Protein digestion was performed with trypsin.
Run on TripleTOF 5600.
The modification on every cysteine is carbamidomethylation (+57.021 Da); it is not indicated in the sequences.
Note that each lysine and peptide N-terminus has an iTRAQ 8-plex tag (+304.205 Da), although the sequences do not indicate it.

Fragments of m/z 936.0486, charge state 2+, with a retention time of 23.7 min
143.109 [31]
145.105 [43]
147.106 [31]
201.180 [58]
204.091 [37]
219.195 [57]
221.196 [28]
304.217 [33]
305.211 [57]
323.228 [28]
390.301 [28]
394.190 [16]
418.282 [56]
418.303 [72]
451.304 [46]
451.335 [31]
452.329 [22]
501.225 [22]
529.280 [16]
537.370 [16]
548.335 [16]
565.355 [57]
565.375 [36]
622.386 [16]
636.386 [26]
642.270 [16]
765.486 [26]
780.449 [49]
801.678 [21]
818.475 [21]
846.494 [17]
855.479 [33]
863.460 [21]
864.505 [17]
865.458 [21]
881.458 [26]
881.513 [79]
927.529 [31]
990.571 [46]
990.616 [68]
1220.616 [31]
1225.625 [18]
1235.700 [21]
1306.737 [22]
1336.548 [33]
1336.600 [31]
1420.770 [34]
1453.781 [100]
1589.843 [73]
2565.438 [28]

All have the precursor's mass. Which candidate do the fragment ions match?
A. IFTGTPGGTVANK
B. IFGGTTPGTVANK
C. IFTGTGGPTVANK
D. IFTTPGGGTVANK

It is B, IFGGTTPGTVANK. Number of matched b and y ions: 7 for A, 11 for B, 9 for C and 8 for D.

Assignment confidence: almost certain, 99%
Fragment annotation:
whole tag: 305.21
a1: 390.30
b1: 418.30
a2: 537.37
y2-NH3: 548.34
b2: 565.36
b3: 622.39
y3: 636.39
b5: 780.45
b6: 881.51
precursor-NH3++: 927.53
y7: 990.57
b10: 1235.70
b11: 1306.74
b12: 1420.77
y12: 1453.78